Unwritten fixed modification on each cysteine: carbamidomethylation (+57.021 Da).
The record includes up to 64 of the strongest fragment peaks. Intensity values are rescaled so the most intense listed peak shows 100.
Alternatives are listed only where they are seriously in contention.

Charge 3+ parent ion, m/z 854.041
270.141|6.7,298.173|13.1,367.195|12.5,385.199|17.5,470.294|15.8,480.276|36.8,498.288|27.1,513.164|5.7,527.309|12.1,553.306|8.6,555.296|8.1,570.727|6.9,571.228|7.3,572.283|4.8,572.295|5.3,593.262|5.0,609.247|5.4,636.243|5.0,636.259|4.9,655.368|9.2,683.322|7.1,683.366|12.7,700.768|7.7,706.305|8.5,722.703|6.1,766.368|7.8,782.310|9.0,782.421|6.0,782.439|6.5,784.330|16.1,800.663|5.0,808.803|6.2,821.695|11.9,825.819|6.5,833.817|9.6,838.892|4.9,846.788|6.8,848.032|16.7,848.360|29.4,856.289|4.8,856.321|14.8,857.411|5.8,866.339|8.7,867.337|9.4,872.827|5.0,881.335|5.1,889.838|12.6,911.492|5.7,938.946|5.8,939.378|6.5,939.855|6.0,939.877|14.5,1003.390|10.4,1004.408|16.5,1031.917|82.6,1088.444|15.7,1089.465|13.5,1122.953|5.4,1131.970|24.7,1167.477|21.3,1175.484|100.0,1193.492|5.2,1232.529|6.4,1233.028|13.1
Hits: {"PISSIGQVQSYMEHHCNNSTDR": "very strong, 99%"}
Molecular formula: C104H162N34O38S2
Calculated mass: 2559.1231 Da
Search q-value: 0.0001
Neutral mass: 2559.101 Da
Fragment matches:
1175.48 → y20++
1031.92 → y17++
480.28 → b5-H2O+
848.36 → precursor-NH3+++
498.29 → b5+
1131.97 → y19++
385.20 → b4+
848.03 → precursor-H2O+++
470.29 → a5+
939.88 → y15++ M+1
298.17 → b3+
683.37 → b7+
889.84 → y14++
367.20 → b4-H2O+
821.70 → y21+++
1003.39 → y8+
867.34 → y7+ M+1
655.37 → a7+
866.34 → y7+
706.31 → y6+
700.77 → y11++
571.23 → y9++ M+1
570.73 → y9++
939.38 → y15++
782.44 → b8+
825.82 → y13++
1193.49 → b21++
881.34 → y14-NH3++
838.89 → b15-H2O++

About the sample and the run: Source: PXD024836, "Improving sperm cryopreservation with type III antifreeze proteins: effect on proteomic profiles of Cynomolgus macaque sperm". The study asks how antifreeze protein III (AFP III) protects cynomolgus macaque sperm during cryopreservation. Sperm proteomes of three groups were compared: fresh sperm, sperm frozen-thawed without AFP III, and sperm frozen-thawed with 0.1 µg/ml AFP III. Recorded for this sample: organism: Macaca fascicularis; material: sperm. Digestion enzyme: trypsin. The instrument used was timsTOF Pro.